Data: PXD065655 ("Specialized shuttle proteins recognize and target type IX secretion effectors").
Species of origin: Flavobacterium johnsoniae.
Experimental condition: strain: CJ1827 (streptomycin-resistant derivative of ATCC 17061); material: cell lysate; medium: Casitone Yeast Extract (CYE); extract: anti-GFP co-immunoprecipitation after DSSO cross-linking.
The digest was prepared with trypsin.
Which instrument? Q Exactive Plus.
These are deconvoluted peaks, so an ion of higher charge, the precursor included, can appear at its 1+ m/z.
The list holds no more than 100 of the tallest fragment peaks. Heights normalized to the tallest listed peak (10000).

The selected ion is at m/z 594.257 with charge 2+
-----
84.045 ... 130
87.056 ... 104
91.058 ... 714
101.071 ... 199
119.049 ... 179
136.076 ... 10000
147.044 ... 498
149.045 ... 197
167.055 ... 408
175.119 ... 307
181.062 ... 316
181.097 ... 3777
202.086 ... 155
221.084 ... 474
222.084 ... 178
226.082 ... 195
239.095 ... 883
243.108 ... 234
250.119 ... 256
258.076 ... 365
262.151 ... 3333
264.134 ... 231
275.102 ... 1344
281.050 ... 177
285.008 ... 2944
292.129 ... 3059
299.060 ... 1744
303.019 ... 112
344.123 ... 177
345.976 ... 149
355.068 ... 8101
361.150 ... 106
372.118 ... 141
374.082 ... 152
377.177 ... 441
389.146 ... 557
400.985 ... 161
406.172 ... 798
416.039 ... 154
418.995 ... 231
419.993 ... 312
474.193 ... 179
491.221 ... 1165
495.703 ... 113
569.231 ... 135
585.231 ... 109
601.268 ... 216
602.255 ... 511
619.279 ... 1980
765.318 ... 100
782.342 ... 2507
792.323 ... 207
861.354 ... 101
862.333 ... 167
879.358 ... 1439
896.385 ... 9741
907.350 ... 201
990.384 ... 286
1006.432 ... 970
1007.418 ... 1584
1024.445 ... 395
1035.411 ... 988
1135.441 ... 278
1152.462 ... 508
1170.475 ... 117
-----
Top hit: YQNYQNDSR
Chance of being right: 0.99
Modified residues: none
Calculated monoisotopic mass: 1186.5003 Da
Matched intensity: 61%
Bond coverage: 8 of 8
Source protein: SusC-like TonB-dependent receptor (Fjoh_0403, A5FMY7)
Position in protein: 490-498
Taxon: Flavobacterium johnsoniae
Observed mass: 1186.499 Da
Stretches of unproven order: none
What each peak is: 136.076 is immonium Y | 896.385 is y7 | 262.151 is y2 | 292.129 is b2 | 782.342 is y6 | 619.279 is y5 | 1007.418 is y8-NH3 | 879.358 is y7-NH3 | 275.102 is b2-NH3 | 491.221 is y4 | 1006.432 is y8-H2O | 406.172 is b3 | 389.146 is b3-NH3 | 602.255 is y5-NH3 | 377.177 is y3 | 1024.445 is y8 | 175.119 is y1 | 243.108 is int QN | 264.134 is a2 | 601.268 is y5-H2O | 101.071 is immonium Q | 474.193 is y4-NH3 | 569.231 is b4 | 84.045 is immonium Q-NH3 | 87.056 is immonium N | 765.318 is y6-NH3